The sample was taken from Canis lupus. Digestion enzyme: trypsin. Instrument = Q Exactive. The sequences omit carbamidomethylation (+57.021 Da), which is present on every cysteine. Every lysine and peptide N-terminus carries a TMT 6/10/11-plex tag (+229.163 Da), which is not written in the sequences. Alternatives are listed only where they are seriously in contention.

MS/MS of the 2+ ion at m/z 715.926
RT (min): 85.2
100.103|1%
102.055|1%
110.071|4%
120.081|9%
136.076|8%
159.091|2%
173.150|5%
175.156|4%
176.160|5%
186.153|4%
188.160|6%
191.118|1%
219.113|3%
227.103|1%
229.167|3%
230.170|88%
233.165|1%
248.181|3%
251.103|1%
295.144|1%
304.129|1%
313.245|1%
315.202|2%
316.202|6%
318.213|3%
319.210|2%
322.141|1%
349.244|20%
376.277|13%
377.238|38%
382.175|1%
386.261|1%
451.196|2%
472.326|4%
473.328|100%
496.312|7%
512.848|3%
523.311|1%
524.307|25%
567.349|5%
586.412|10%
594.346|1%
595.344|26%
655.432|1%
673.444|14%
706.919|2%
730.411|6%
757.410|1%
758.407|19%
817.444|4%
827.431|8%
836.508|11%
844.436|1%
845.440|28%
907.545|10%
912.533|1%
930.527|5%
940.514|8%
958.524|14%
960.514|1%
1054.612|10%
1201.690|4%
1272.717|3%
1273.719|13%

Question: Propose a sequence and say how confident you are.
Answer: FFAYSLPK
Reliability: 99%
Competing matches: -

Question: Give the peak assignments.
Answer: {"y1": 376.277, "y2": 473.328, "y3": 586.412, "y4": 673.444, "y5": 836.508, "y6": 907.545, "y7": 1054.612, "b1": 377.238, "b2": 524.307, "b3": 595.344, "b4": 758.407, "b5": 845.440, "b6": 958.524, "y4-H2O": 655.432, "b5-H2O": 827.431, "b6-H2O": 940.514, "a1": 349.244, "a2": 496.312, "a3": 567.349, "a4": 730.411, "a5": 817.444, "a6": 930.527, "precursor-H2O++": 706.919, "internal FA-CO": 191.118, "internal FA": 219.113, "internal YS": 251.103, "internal AYS-H2O": 304.129, "internal AYS": 322.141, "internal FAY": 382.175, "imm. F": 120.081, "imm. Y": 136.076, "whole tag": 230.170}

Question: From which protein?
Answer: Histidine-rich glycoprotein (FETUB, A0A8C0NY37), residues 663 to 670 (not unique: other genes encoding it, 2).